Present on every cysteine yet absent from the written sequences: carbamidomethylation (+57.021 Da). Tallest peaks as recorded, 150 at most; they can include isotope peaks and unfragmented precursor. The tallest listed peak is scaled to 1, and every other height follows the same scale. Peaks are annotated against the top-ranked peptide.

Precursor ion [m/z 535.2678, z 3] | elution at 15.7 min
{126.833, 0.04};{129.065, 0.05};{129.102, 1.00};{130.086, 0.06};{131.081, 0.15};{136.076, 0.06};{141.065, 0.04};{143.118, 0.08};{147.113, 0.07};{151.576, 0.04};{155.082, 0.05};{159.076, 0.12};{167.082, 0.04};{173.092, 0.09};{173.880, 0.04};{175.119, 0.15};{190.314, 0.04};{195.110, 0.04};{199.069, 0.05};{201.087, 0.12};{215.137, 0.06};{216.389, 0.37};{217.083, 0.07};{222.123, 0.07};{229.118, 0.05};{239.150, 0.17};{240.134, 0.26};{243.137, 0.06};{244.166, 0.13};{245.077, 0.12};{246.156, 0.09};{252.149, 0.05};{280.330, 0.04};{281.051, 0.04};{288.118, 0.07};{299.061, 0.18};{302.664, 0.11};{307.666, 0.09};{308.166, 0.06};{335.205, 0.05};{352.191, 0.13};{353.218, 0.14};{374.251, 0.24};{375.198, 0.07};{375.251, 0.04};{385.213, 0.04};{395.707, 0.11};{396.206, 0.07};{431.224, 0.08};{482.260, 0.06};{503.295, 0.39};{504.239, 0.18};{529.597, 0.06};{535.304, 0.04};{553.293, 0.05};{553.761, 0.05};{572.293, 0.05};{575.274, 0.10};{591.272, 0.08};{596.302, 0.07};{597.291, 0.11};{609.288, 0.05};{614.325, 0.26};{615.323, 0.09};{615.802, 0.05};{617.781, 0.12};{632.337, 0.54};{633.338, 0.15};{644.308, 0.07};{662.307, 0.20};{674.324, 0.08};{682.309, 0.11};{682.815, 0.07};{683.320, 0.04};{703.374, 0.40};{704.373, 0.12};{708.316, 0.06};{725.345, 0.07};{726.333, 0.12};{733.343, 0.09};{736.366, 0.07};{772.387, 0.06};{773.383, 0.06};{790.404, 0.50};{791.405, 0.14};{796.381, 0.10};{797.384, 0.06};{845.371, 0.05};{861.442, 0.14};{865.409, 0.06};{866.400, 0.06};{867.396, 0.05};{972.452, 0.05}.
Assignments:
- y1+ +K, 147.113
- y3+ +AR, 374.251
- y4+ +E, 503.295
- y4++, 252.149
- y5+ +E, 632.337
- y6+ +A, 703.374
- y6++, 352.191
- y7+ +S, 790.404
- y7++, 395.707
- y8+ +A, 861.442
- y8++, 431.224
- y11++ +EDE, 617.781
- y12++ +I, 674.324
- y1-H2O+, 129.102
- y1-NH3+, 130.086
- y7-H2O+, 772.387
- b2-H2O+, 239.150
- b2-NH3+, 240.134
- b3-NH3+, 353.218
- b4-NH3+, 482.260
- b5-H2O+, 596.302
- b5-NH3+, 597.291
- b6-H2O+, 725.345
- b6-NH3+, 726.333
- b7-H2O+, 796.381
- p-NH3+++, 529.597
- int(AS-CO), 131.081
- int(AS-H2O), 141.065
- int(AS), 159.076
- int(EA-CO), 173.092
- int(EA), 201.087
- int(ED-CO), 217.083
- int(ED), 245.077
- int(EAS), 288.118
- y3+ isotope, 375.251
- y7++ isotope, 396.206
- y5+ isotope, 633.338
- y6+ isotope, 704.373
- y7+ isotope, 791.405
- b7-H2O+ isotope, 797.384
Hits:
1) QKIEDEASAEEARK	confident
Mods: none | Formula: C65H110N20O27 | Calculated mass: 1602.7849 Da | Share of listed intensity explained: 61% | Bond coverage: 9 of 13 | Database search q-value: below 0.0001 | Precursor neutral mass: 1602.782 Da | Order taken from the database: Q1-K2, E4-E6, A12-R13

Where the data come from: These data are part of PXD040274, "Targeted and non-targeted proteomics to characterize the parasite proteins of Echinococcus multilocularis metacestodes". The biological material was derived from Echinococcus multilocularis. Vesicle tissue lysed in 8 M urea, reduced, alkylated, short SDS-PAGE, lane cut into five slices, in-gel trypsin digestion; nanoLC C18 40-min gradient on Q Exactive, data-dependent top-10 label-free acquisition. Sample conditions: material: metacestode vesicle tissue; method: nanoLC C18, Q Exactive, data-dependent label-free. Cleaved with trypsin. For these spectra the fragmentation method was HCD.